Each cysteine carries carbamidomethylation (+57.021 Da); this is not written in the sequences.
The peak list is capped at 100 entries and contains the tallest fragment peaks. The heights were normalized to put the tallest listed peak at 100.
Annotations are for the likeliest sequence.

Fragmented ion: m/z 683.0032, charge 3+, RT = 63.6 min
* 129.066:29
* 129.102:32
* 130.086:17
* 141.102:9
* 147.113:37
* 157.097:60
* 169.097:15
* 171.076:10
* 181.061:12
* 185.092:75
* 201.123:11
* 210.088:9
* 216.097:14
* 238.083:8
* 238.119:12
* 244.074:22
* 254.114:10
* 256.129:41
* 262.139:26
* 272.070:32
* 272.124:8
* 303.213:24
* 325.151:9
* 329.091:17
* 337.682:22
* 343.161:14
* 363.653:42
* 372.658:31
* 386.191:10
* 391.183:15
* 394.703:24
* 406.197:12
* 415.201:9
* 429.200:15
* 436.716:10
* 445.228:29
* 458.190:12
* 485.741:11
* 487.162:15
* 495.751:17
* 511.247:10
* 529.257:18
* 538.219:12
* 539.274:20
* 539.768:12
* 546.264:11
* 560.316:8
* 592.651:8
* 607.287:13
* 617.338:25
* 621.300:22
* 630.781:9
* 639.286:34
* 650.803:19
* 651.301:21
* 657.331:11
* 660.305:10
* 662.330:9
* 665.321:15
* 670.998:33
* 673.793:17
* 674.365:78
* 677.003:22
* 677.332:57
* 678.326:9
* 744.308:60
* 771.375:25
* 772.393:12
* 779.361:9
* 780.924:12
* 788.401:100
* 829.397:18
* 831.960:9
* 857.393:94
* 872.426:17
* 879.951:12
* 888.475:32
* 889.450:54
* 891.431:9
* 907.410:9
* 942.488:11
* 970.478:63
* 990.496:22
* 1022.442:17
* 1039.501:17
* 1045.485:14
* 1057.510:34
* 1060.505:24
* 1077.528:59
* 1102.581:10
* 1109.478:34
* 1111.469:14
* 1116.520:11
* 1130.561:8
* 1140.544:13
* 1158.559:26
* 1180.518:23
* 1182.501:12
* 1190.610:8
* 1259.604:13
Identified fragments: y1 at 147.113, y2 at 303.213, y4 at 560.316, y5 at 617.338, y6 at 674.365, y6²⁺ at 337.682, y7 at 788.401, y7²⁺ at 394.703, y8 at 889.450, y8²⁺ at 445.228, y9 at 990.496, y9²⁺ at 495.751, y10 at 1077.528, y11 at 1190.610, y14²⁺ at 780.924, y17²⁺ at 888.475, y17³⁺ at 592.651, b2 at 272.070, b3 at 329.091, b5 at 487.162, b7 at 744.308, b7²⁺ at 372.658, b8 at 857.393, b8²⁺ at 429.200, b9 at 970.478, b9²⁺ at 485.741, b10 at 1057.510, b10²⁺ at 529.257, b11 at 1158.559, b12 at 1259.604, y1-H2O at 129.102, y1-NH3 at 130.086, y6-NH3 at 657.331, y7-NH3 at 771.375, y7-NH3²⁺ at 386.191, y8-NH3 at 872.426, y8-NH3²⁺ at 436.716, y10-NH3 at 1060.505, y17-NH3²⁺ at 879.951, b7-H2O²⁺ at 363.653, b10-H2O at 1039.501, b11-H2O at 1140.544, b12-H2O²⁺ at 621.300, b13-H2O²⁺ at 678.326, a2 at 244.074, a8 at 829.397, a9 at 942.488, a11 at 1130.561, precursor-H2O³⁺ at 677.003, precursor-NH3³⁺ at 677.332, internal IS at 201.123, internal TN at 216.097
Ranked matches:
  [Gln->pyro-Glu]-QCGGTTRIISTTNGGQERK, almost certain
Chemical formula: C81H139N29O31S
Calculated mass: 2045.9913 Da
Precursor mass error: -1.7 ppm
Intensity explained: 63%
Backbone bonds with an ion: 14 of 18
Species: Homo sapiens
Measured neutral mass: 2045.988 Da
Stretches of unproven order: Q1-C2, G4-T5, T6-R7, Q16-E17

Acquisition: The sample was taken from Homo sapiens. The sample: method: Q Exactive, LC-MS/MS. Protein digestion was performed with trypsin. Fragmentation type: HCD.